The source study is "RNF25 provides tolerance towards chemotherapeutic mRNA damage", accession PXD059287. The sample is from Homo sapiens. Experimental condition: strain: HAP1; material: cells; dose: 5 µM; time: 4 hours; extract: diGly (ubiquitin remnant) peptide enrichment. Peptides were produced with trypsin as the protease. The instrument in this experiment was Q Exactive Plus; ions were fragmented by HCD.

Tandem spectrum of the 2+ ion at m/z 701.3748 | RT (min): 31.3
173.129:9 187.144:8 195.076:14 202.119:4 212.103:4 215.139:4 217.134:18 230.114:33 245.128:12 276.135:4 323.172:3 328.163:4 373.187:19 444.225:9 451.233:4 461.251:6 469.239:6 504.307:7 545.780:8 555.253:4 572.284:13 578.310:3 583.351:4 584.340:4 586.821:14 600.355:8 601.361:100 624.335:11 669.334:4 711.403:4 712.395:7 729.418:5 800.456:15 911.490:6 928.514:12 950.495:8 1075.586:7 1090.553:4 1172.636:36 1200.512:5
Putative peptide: TQPFQAQPPQQK(+4) - 99%
Formula: C62H92[2H]4N18O19
Precursor mass error: +0.0 ppm
Bonds covered: 7 of 11
Species: Homo sapiens
Precursor neutral mass: 1400.735 Da
Order not shown by the fragments: T1-Q2, P9-K12
Marked peaks:
504.307	y4
601.361	y5
729.418	y6
800.456	y7
928.514	y8
1075.586	y9
1172.636	y10
586.821	y10(2+)
230.114	b2
584.340	y5-17
712.395	y6-17
911.490	y8-17
578.310	y10-17(2+)
212.103	b2-18
202.119	a2
217.134	PF-28 internal
245.128	PF internal
276.135	FQ internal
323.172	QPP internal
328.163	QAQ internal
373.187	QPF internal
444.225	PFQA internal
451.233	QPPQ internal
572.284	PFQAQ internal
669.334	PFQAQP internal